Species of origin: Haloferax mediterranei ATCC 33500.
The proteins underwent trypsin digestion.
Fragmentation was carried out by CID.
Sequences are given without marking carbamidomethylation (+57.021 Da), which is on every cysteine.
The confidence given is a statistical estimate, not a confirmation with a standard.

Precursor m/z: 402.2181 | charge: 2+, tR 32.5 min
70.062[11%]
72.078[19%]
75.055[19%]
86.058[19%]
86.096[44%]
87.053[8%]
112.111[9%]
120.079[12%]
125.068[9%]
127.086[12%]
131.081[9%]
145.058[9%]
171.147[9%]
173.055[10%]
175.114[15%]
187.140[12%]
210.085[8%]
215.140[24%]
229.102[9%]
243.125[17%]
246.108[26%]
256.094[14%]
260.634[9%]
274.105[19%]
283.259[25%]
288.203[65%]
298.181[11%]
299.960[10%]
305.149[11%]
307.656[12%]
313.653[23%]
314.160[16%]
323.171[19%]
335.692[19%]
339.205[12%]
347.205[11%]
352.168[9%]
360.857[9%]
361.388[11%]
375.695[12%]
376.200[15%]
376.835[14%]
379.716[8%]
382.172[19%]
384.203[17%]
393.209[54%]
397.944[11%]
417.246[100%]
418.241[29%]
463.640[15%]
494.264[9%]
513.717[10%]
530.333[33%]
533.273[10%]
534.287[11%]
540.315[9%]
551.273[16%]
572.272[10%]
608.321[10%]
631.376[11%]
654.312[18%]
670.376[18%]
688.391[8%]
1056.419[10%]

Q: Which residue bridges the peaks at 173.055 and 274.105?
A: Gap: 101.050 | Match: threonine (T) | Residue mass: 101.048

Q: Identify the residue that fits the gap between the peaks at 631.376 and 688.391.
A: The gap equals 57.015 and corresponds to glycine (G), which has a residue mass of 57.021.

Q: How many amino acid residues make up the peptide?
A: The peptide has 7 residues.

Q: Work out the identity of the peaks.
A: 288.203 [y2 +IR] | 417.246 [y3 +E] | 530.333 [y4 +L] | 631.376 [y5 +T] | 688.391 [y6 +G] | 173.055 [b2 +N(deam)G] | 274.105 [b3 +T] | 670.376 [y6-H2O] | 335.692 [y6-H2O++] | 256.094 [b3-H2O] | 145.058 [a2] | 246.108 [a3] | 393.209 [precursor-H2O++] | 86.096 [Imm-L/I]

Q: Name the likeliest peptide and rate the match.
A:
1. N(deam)GTLEIR (99%)

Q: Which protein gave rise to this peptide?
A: Hsp20 type chaperone (hsp20, I3R2I7), residues 115 to 121.

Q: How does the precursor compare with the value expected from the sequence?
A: The mass error is +3.9 ppm, as the calculated m/z is 402.2165.